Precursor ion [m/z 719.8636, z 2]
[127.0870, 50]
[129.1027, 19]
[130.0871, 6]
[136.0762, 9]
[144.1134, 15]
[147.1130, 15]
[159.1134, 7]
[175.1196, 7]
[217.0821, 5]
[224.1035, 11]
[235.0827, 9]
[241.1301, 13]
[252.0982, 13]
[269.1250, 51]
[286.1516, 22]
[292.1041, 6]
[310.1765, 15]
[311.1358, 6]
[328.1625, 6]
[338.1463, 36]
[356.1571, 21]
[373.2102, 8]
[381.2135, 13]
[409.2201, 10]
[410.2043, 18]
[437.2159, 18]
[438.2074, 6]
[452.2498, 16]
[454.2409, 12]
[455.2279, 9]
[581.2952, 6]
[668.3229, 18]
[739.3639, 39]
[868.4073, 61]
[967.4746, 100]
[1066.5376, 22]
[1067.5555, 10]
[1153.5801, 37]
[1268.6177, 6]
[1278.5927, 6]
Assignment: [Carbamyl]-KNSVVEASEAAYK
Confidence: near certain
Alternatives: none
PTMs: carbamylation on the N-terminus
Molecular formula: C61H99N17O23
Calculated monoisotopic mass: 1437.7100 Da
Precursor mass error: +1.9 ppm
Protein match: 14-3-3 protein eta (YWHAH, Q04917)
Location: 143-155
Peak annotations: y1-H2O = 129.1027; y1-NH3 = 130.0871; immonium Y = 136.0762; a1 = 144.1134; y1 = 147.1130; internal SE = 217.0821; b2-NH3 = 269.1250; b2 = 286.1516; y2 = 310.1765; b3-NH3 = 356.1571; y3 = 381.2135; y4 = 452.2498; b4-H2O = 454.2409; b4-NH3 = 455.2279; y5 = 581.2952; y6 = 668.3229; y7 = 739.3639; y8 = 868.4073; y9 = 967.4746; y10 = 1066.5376; y11 = 1153.5801

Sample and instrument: The origin of the sample is Homo sapiens. Peptides were produced with trypsin as the protease. Acquired with HCD fragmentation.